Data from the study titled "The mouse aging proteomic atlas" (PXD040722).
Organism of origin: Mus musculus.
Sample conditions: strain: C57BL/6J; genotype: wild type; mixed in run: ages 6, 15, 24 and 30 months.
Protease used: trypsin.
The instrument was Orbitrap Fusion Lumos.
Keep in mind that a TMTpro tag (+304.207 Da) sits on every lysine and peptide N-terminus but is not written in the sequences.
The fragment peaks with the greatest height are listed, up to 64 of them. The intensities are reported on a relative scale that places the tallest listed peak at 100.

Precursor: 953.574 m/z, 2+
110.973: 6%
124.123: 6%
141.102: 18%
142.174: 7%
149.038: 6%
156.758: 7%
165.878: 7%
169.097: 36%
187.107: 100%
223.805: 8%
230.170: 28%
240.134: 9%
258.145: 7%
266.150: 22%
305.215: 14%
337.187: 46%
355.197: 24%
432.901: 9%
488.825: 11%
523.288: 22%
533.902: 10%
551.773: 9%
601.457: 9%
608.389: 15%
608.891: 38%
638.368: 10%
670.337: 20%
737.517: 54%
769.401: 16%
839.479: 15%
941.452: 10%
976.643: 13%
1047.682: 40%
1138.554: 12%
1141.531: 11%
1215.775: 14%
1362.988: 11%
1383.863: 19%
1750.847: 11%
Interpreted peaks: 187.107 [y(2)], 258.145 [y(3)], 355.197 [y(4)], 523.288 [y(6)], 737.517 [b(1)], 976.643 [b(4)], 1047.682 [b(5)], 1215.775 [b(7)], 608.389 [b(7) 2+], 1383.863 [b(9)], 169.097 [y(2)-H2O], 240.134 [y(3)-H2O], 337.187 [y(4)-H2O], 266.150 [internal PAP], 305.215 [whole tag]
Sequences that fit:
1. KPAAAPAPAPAPAPA	99%
Mods: only the fixed ones
Elemental formula: C76[13C]14H146N18[15N]4O22
Theoretical neutral mass: 1905.1333 Da
Matched intensity: 60%
Backbone bonds with an ion: 8 of 14
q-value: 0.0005
Protein: Myosin light chain 1/3, skeletal muscle isoform (Myl1, P05977)
Protein positions: 9-23
Protein's organism: Mus musculus
Residues whose order the peaks leave open: P2-A4, P6-A7, P8-A9, P10-A11, P14-A15